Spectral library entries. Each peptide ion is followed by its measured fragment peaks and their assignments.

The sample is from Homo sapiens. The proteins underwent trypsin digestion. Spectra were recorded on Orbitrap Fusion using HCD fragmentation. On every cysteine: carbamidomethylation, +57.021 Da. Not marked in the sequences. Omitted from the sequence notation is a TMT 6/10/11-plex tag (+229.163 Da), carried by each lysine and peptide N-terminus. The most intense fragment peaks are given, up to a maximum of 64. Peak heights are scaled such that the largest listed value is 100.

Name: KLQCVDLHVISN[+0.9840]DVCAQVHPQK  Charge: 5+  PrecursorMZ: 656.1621
110.071	56 (imm(H))
133.043	2 (imm(C(cam)))
173.455	3
185.165	3
230.170	5 (tag ion)
237.135	2 (int(HV))
251.150	6 (int(LH))
301.197	4 (y3(2+))
318.092	2 (int(SN[+0.9840]D))
350.219	4 (int(LHV))
360.134	4 (int(CAQ))
369.727	4 (y4(2+))
376.276	11 (y1)
414.789	3 (b3(2+))
459.202	2 (int(VCAQ))
470.287	3
475.286	2
475.620	15
484.616	2
484.951	25 (b8(3+))
494.805	4 (b4(2+))
504.334	8 (y2)
508.642	2
517.975	5 (b9(3+))
518.309	6 (b9(3+)+i)
544.340	3 (b5(2+))
598.824	6 (y8(2+))
600.385	3
601.389	68 (y3)
601.852	100 (b6(2+))
603.348	6
644.396	3
648.359	7 (y9(2+))
658.394	81 (b7(2+))
661.365	5 (b13(3+))
694.387	2 (b14(3+))
694.721	3 (b14(3+)+i)
705.873	8 (y10(2+))
712.926	7
720.436	5 (y4-H2O)
726.924	16 (b8(2+))
737.443	2
738.448	15 (y4)
747.729	2 (b15(3+))
763.386	9 (y11(2+))
776.291	3
776.459	3 (b9(2+))
776.960	4 (b9(2+)+i)
797.893	2 (y12-H2O(2+))
798.391	2 (y12-NH3(2+))
806.902	22 (y12(2+))
814.429	2
833.002	2 (b10(2+))
837.515	5 (y5)
863.444	13 (y13(2+))
875.358	3
912.978	4 (y14(2+))
965.574	2 (y6)
1012.416	5
1036.614	2 (y7)
1125.496	3
1196.645	2 (y8)
1202.695	4 (b6)
1315.783	3 (b7)
Estimated probability: 0.98

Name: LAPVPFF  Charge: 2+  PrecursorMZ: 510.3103
120.081	13 (imm(F))
166.086	6 (y1)
173.458	2
217.133	30 (int(PF-CO))
230.170	5 (tag ion)
245.128	19 (int(PF))
256.176	5
265.155	1
313.154	12 (y2)
315.259	4 (a1)
343.254	10 (b1)
376.275	2
386.297	1 (a2)
410.207	11 (y3)
413.288	1
414.291	35 (b2)
467.354	2
581.416	1
582.418	30 (a4)
609.410	3
610.412	100 (b4)
621.336	2
734.421	1
826.538	3 (a6)
854.535	3 (b6)
862.546	1
Estimated probability: 0.98

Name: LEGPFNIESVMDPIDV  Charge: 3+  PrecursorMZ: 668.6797
118.086	12 (y1)
120.081	28 (imm(F))
136.075	11
173.454	67
173.464	50
175.119	27
183.149	22
187.107	20
211.144	11
230.170	47 (tag ion)
233.113	48 (y2)
245.076	11
248.181	27
313.688	17
323.234	34
326.171	27 (int(DPI))
355.068	11
359.028	41
359.212	17
361.025	16
376.275	23
443.249	12 (y4)
444.242	10
458.280	37
472.296	24 (b2)
472.807	67
529.318	43 (b3)
550.334	24
562.668	12
585.381	16
605.348	35
617.024	21
650.044	29
650.380	42
662.383	25
663.047	15
664.389	11
674.368	18
687.740	34
692.382	19
709.894	13
725.436	20
765.438	11
766.430	14
768.450	12
773.440	37 (b5)
793.432	10
801.128	10
823.474	11
844.474	11
887.483	100 (b6)
915.015	16
923.015	24
923.518	57
924.521	64
1000.568	16 (b7)
1059.547	33
1130.593	11
1165.550	12
1198.629	21 (b9-H2O)
1358.694	11
1561.775	10 (b12)
1562.770	12 (b12+i)
1929.022	16
Estimated probability: 0.98

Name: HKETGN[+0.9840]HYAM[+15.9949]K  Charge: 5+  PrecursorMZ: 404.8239
102.055	8 (imm(E))
110.071	85 (imm(H))
112.087	4
136.076	43 (imm(Y))
156.077	5
157.125	8
158.092	4
170.121	46
173.149	4
173.453	7
173.462	12
175.119	15
184.118	28 (b1(2+))
188.160	4
225.098	6
230.170	100 (tag ion)
248.181	40
260.160	14
265.679	5
272.192	6
282.670	12
285.181	4 (b3(3+))
299.062	7
305.175	5
310.115	6 (int(GN[+0.9840]H))
313.244	6
330.270	5
335.225	4
339.235	4 (a1)
348.749	8
362.747	18 (b2(2+))
367.228	12 (b1)
372.738	5
376.276	52 (y1)
382.566	4
382.899	20
406.564	10
412.567	12
413.272	7
418.250	4
421.899	12 (b7(3+))
427.271	4 (b3(2+))
433.297	14
459.313	20 (y2-CH4SO)
462.794	4
463.298	5
477.792	4 (b4(2+))
487.309	4
495.286	6
497.259	5
518.270	9
523.311	5 (y2)
523.347	5
527.296	6
530.350	23 (y3-CH4SO)
554.812	12 (b6-H2O(2+))
562.856	4
563.287	7
563.818	34 (b6(2+))
594.312	7
594.350	6 (y3)
632.347	5 (b7(2+))
693.414	15 (y4-CH4SO)
1929.519	6
Estimated probability: 0.98